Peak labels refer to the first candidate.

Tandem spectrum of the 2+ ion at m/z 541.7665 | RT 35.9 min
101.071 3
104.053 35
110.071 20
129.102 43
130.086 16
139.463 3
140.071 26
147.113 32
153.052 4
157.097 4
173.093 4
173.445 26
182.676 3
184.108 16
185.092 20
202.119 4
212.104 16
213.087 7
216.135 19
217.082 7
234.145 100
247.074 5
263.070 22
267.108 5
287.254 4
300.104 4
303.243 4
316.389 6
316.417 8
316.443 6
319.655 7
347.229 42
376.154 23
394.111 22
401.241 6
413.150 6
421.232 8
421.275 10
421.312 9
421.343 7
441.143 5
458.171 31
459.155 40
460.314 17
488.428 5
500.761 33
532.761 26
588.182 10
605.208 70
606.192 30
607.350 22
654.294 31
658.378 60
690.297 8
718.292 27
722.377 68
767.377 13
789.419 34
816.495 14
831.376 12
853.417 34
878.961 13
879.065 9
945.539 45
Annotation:
147.113: y1 +K
234.145: y2 +S
347.229: y3 +I
460.314: y4 +I
607.350: y5 +M(ox)
722.377: y6 +D
853.417: y7 +M
129.102: y1-H2O
130.086: y1-NH3
216.135: y2-H2O
658.378: y6-CH4SO
789.419: y7-CH4SO
212.104: b2-H2O
213.087: b2-NH3
458.171: b4-H2O
459.155: b4-NH3
605.208: b5-H2O
606.192: b5-NH3
718.292: b6-H2O
831.376: b7-H2O
101.071: a1
202.119: a2
532.761: parent-H2O^2+
247.074: internal MD
263.070: internal DM(ox)
376.154: internal DM(ox)I
394.111: internal MDM(ox)
104.053: imm. M
Rank 1: QTMDM(ox)IISK, 99%
Elemental formula: C44H79N11O16S2
Precursor mass error: +3.4 ppm
Protein match: Golgi pH regulator A (GPR89A, B7ZAQ6)
Residues: 195-203
Order not fixed by the main ion series: Q1-T2

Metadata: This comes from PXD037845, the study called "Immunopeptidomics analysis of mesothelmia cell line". Organism of origin: Homo sapiens. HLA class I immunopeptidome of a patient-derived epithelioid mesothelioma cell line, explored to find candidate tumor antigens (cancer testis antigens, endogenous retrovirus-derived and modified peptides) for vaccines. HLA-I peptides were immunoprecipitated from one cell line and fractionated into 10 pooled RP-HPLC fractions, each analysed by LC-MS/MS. Which protease was used? None; the peptides were measured undigested. Measurements were performed with Orbitrap Fusion as the instrument.